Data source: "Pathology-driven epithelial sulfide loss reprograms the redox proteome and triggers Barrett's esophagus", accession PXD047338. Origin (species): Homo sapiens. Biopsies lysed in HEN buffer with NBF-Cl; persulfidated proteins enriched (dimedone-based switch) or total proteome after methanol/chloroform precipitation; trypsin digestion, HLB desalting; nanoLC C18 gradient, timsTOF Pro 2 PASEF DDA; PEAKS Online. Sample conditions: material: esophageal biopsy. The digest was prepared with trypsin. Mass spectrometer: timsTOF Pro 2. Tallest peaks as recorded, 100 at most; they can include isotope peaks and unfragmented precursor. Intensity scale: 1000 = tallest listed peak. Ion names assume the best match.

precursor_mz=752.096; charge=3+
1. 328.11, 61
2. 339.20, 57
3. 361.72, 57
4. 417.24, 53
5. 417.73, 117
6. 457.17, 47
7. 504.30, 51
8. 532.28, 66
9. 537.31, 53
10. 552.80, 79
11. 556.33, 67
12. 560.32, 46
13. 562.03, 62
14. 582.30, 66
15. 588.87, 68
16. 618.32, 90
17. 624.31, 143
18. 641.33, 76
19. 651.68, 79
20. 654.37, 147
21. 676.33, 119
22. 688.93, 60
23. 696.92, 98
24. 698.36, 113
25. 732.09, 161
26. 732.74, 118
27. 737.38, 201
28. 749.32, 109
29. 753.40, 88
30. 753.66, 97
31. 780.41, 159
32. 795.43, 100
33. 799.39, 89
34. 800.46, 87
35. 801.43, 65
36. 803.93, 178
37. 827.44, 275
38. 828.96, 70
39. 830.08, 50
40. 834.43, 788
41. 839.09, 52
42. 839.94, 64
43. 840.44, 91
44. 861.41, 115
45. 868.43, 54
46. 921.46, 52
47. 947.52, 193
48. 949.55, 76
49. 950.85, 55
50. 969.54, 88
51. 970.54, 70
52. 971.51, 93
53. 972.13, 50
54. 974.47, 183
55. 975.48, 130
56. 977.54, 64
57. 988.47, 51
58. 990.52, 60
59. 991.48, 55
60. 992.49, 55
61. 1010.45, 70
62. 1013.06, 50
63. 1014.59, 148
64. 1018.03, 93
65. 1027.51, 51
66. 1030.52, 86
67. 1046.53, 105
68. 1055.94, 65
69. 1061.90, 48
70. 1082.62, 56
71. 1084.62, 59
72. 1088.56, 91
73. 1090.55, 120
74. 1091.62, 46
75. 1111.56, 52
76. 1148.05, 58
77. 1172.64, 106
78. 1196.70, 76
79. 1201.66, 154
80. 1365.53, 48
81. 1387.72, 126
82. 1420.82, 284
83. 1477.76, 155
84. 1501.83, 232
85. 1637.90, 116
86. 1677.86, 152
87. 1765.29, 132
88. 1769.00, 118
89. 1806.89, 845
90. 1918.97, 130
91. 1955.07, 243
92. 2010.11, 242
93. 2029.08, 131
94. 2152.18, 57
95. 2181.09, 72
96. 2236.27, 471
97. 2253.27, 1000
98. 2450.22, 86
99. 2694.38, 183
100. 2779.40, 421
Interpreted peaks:
834.43  y7
1420.82  b12
2010.11  y17-H2O
737.38  y6
947.52  y8
654.37  b11^2
624.31  y5
1769.00  y15
417.73  y7^2
1637.90  y14-H2O
1172.64  y10
969.54  b8
970.54  b8 M+1
977.54  y16-NH3^2
1082.62  b9
Interpretation: LLGW(ox)IQNKLPQLPITNFSR
Probability correct: 0.35